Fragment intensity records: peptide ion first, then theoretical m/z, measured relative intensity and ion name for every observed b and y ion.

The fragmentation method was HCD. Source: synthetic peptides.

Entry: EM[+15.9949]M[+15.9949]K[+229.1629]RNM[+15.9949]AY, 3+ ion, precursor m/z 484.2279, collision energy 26
182.081 (1000) <y1>
253.118 (257) <y2>
277.085 (57) <b2>
469.243 (129) <b5++>
514.281 (143) <y6++>
526.265 (171) <b6++>
587.799 (529) <y7++>
599.783 (486) <b7++>
635.301 (886) <b8++>
661.317 (86) <y8++>
670.298 (143) <y5>

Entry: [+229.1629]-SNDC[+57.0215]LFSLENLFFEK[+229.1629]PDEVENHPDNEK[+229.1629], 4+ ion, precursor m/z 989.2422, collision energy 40
317.202 (50) <b1>
376.276 (410) <y1>
416.224 (90) <y5++>
431.245 (40) <b2>
484.754 (20) <y6++>
505.318 (100) <y2>
546.272 (310) <b3>
619.361 (350) <y3>
706.303 (340) <b4>
734.388 (210) <y4>
762.387 (30) <y15+++>
819.387 (450) <b5>
826.392 (30) <y12++>
831.441 (1000) <y5>
966.455 (310) <b6>
968.500 (70) <y6>
1005.021 (40) <y13++>
1053.487 (240) <b7>
1082.543 (50) <y7>
1143.076 (50) <y15++>
1152.093 (90) <b15++>
1166.571 (90) <b8>
1211.585 (40) <y8>
1216.610 (50) <y16++>
1258.133 (40) <b17++>
1295.614 (120) <b9>
1322.654 (40) <b18++>
1394.695 (30) <y19++>
1409.657 (110) <b10>
1522.741 (50) <b11>
1651.776 (20) <y12>
1669.809 (20) <b12>

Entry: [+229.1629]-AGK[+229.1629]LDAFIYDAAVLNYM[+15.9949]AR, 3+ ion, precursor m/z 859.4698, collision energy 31
175.119 (70) <y1>
246.156 (20) <y2>
301.207 (30) <b1>
358.247 (20) <b3++>
393.191 (10) <y3>
414.789 (40) <b4++>
472.302 (1000) <b5++>
507.821 (150) <b6++>
556.255 (20) <y4>
581.355 (510) <b7++>
637.897 (600) <b8++>
670.298 (90) <y5>
719.429 (270) <b9++>
776.942 (680) <b10++>
783.382 (160) <y6>
812.461 (380) <b11++>
847.980 (470) <b12++>
882.450 (130) <y7>
897.514 (290) <b13++>
943.598 (30) <b5>
953.487 (120) <y8>
954.056 (100) <b14++>
1011.077 (70) <b15++>
1014.635 (20) <b6>
1024.524 (170) <y9>
1092.609 (20) <b16++>
1138.601 (20) <y18++>
1139.551 (130) <y10>
1161.703 (40) <b7>
1166.127 (10) <b17++>
1201.645 (30) <b18++>
1274.787 (30) <b8>
1302.615 (180) <y11>
1415.699 (40) <y12>
1562.767 (20) <y13>
1633.804 (100) <y14>

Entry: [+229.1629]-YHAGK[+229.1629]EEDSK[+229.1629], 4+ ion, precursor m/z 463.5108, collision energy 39
265.650 (1000) <b2++>
301.168 (120) <b3++>
339.208 (50) <b5+++>
376.276 (120) <y1>
382.222 (70) <b6+++>
425.236 (40) <b7+++>
463.308 (830) <y2>
463.579 (90) <b8+++>
486.937 (60) <y9+++>
530.292 (110) <b2>
578.335 (110) <y3>
597.343 (80) <y6++>
625.853 (500) <y7++>
661.372 (970) <y8++>
707.377 (80) <y4>
836.420 (40) <y5>

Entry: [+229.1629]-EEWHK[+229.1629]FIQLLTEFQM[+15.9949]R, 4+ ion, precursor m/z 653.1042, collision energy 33
175.119 (20) <y1>
299.144 (10) <y4++>
322.154 (10) <y2>
390.222 (230) <b5+++>
406.200 (70) <b4++>
414.189 (20) <y6++>
439.245 (340) <b6+++>
450.213 (40) <y3>
470.731 (10) <y7++>
476.940 (260) <b7+++>
488.255 (70) <b2>
519.626 (1000) <b8+++>
557.320 (500) <b9+++>
584.829 (80) <b5++>
595.015 (90) <b10+++>
597.281 (110) <y4>
628.698 (10) <b11+++>
658.364 (100) <b6++>
671.712 (10) <b12+++>
674.335 (20) <b3>
714.906 (130) <b7++>
726.324 (100) <y5>
778.935 (200) <b8++>
827.372 (260) <y6>
835.477 (130) <b9++>
892.019 (40) <b10++>
940.456 (90) <y7>
1053.540 (40) <y8>
1181.598 (20) <y9>

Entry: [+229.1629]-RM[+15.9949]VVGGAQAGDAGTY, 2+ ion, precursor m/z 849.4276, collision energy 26
182.081 (30) <y1>
283.129 (60) <y2>
340.150 (20) <y3>
386.271 (20) <b1>
411.187 (10) <y4>
522.795 (30) <b8++>
558.313 (50) <b9++>
583.236 (20) <y6>
586.824 (30) <b10++>
632.375 (20) <b3>
644.337 (1000) <b11++>
654.273 (30) <y7>
679.856 (200) <b12++>
708.367 (160) <b13++>
731.444 (50) <b4>
758.891 (310) <b14++>
782.332 (10) <y8>
788.465 (10) <b5>
916.524 (20) <b7>
967.412 (20) <y11>
1044.582 (10) <b8>
1115.619 (10) <b9>

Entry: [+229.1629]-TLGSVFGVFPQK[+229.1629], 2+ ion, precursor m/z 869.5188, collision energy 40
331.218 (830) <b1>
376.276 (660) <y1>
444.302 (440) <b2>
501.323 (270) <b3>
504.334 (120) <y2>
588.355 (600) <b4>
601.387 (1000) <y3>
687.424 (320) <b5>
748.456 (310) <y4>
834.492 (180) <b6>
847.524 (30) <y5>
891.514 (340) <b7>
904.545 (50) <y6>
990.582 (150) <b8>
1051.614 (50) <y7>
1137.651 (40) <b9>

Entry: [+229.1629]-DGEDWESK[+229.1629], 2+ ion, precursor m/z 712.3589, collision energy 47
345.197 (560) <b1>
376.276 (270) <y1>
402.219 (190) <b2>
463.308 (380) <y2>
531.261 (310) <b3>
592.350 (110) <y3>
646.288 (1000) <b4>
778.430 (120) <y4>
832.367 (80) <b5>
893.457 (20) <y5>
961.410 (60) <b6>
1048.442 (10) <b7>
1079.521 (20) <y7>

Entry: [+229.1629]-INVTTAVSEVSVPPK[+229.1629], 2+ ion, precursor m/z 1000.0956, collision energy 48
343.254 (580) <b1>
376.276 (1000) <y1>
457.297 (890) <b2>
473.328 (700) <y2>
556.366 (330) <b3>
570.381 (350) <y3>
657.413 (280) <b4>
758.461 (270) <b5>
829.498 (240) <b6>
928.567 (80) <b7>
1015.599 (30) <b8>
1144.641 (30) <b9>

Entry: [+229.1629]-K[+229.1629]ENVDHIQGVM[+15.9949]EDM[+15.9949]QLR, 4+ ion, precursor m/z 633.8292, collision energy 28
175.119 (77) <y1>
394.561 (192) <b6+++>
432.255 (77) <b7+++>
474.942 (500) <b8+++>
477.705 (77) <y7++>
493.949 (500) <b9+++>
522.808 (346) <b5++>
526.972 (269) <b10+++>
563.297 (77) <y4>
575.983 (192) <b11+++>
591.338 (1000) <b6++>
618.998 (77) <b12+++>
619.779 (115) <y10++>
647.880 (385) <b7++>
657.340 (77) <b13+++>
676.321 (38) <y11++>
678.324 (77) <y5>
711.909 (77) <b8++>
740.420 (77) <b9++>
789.954 (38) <b10++>
807.367 (115) <y6>
954.402 (115) <y7>
1110.492 (115) <y9>

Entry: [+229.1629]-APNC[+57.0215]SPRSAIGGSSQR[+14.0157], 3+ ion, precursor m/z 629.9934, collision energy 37
189.135 (530) <y1>
301.207 (600) <b1>
491.257 (60) <y4>
506.763 (200) <b7++>
512.303 (160) <b3>
548.279 (70) <y5>
550.279 (40) <b8++>
565.307 (150) <y11++>
585.798 (100) <b9++>
605.300 (460) <y6>
608.823 (70) <y12++>
642.340 (130) <b10++>
670.851 (100) <b11++>
672.334 (150) <b4>
688.839 (50) <y13++>
699.362 (240) <b12++>
718.384 (220) <y7>
742.878 (200) <b13++>
745.860 (50) <y14++>
759.366 (300) <b5>
786.393 (260) <b14++>
789.421 (190) <y8>
794.386 (1000) <y15++>
850.423 (270) <b15++>
876.453 (210) <y9>

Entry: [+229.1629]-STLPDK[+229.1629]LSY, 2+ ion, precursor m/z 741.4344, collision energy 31
269.113 (20) <y2>
317.202 (290) <b1>
418.250 (550) <b2>
476.271 (40) <y6++>
531.334 (930) <b3>
550.839 (440) <b6++>
583.337 (10) <y8++>
607.381 (640) <b7++>
628.387 (20) <b4>
650.897 (540) <b8++>
739.455 (1000) <y4>
743.414 (910) <b5>
854.482 (40) <y5>
951.535 (900) <y6>
1064.619 (140) <y7>
1100.672 (10) <b6>
1165.667 (160) <y8>